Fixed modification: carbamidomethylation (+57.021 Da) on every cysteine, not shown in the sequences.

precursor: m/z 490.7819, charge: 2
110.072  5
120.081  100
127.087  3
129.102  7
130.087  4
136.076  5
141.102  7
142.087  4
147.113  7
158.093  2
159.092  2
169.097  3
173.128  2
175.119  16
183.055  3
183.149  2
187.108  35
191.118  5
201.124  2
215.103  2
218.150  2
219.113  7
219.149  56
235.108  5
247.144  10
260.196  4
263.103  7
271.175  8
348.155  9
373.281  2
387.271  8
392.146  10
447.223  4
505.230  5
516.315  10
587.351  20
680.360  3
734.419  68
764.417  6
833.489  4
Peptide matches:
1. FVFAEVLR	99%
Mods: none | Elemental formula: C48H73N11O11 | Calculated monoisotopic mass: 979.5491 Da | Matched intensity: 70% | Neutral mass: 979.549 Da | Order taken from the database: V6-L7
Peak assignments:
  120.081 immonium F
  158.093 y1-NH3
  175.119 y1
  191.118 int. FA-CO
  219.113 int. FA
  219.149 a2
  247.144 b2
  271.175 y2-NH3
  348.155 int. FAE
  387.271 y3
  447.223 int. VFAE
  516.315 y4
  587.351 y5
  734.419 y6
  833.489 y7

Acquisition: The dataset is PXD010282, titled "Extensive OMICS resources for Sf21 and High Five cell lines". The study covers Spodoptera frugiperda and Trichoplusia ni. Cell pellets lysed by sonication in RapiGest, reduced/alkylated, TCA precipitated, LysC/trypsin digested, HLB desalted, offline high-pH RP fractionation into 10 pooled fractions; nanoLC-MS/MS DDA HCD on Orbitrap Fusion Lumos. Enzymatic digestion was performed using trypsin. The peak lists were processed by MaxQuant, which moves fragments of known charge to their 1+ m/z.